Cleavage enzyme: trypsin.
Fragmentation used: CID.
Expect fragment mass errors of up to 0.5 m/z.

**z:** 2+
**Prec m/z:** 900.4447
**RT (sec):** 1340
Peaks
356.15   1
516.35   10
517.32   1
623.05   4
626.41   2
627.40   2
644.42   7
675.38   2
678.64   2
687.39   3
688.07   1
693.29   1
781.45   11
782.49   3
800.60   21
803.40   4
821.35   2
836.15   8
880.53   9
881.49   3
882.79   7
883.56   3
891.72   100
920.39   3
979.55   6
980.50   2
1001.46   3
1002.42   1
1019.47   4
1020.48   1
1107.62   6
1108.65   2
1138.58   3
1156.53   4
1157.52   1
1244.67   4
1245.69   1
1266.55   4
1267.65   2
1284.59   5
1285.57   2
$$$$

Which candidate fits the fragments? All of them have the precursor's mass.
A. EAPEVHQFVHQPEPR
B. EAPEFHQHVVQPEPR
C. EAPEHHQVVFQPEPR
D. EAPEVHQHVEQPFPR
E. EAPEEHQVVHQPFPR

The answer is EAPEEHQVVHQPFPR, option E. Matched b and y ions: 4 for A, 4 for B, 4 for C, 7 for D and 17 for E.

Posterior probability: 0.99
Annotated peaks: 516.35 (y_4) | 517.32 (y_4 isotope) | 623.05 (y_10(2+)) | 627.40 (y_5-17) | 644.42 (y_5) | 675.38 (b_6-18) | 687.39 (y_11(2+)) | 693.29 (b_6) | 781.45 (y_6) | 782.49 (y_6 isotope) | 800.60 (y_13(2+)) | 803.40 (b_7-18) | 821.35 (b_7) | 836.15 (y_14(2+)) | 880.53 (y_7) | 881.49 (y_7 isotope) | 891.72 (p-18(2+)) | 920.39 (b_8) | 979.55 (y_8) | 980.50 (y_8 isotope) | 1001.46 (b_9-18) | 1019.47 (b_9) | 1020.48 (b_9 isotope) | 1107.62 (y_9) | 1108.65 (y_9 isotope) | 1138.58 (b_10-18) | 1156.53 (b_10) | 1157.52 (b_10 isotope) | 1244.67 (y_10) | 1245.69 (y_10 isotope) | 1266.55 (b_11-18) | 1284.59 (b_11) | 1285.57 (b_11 isotope)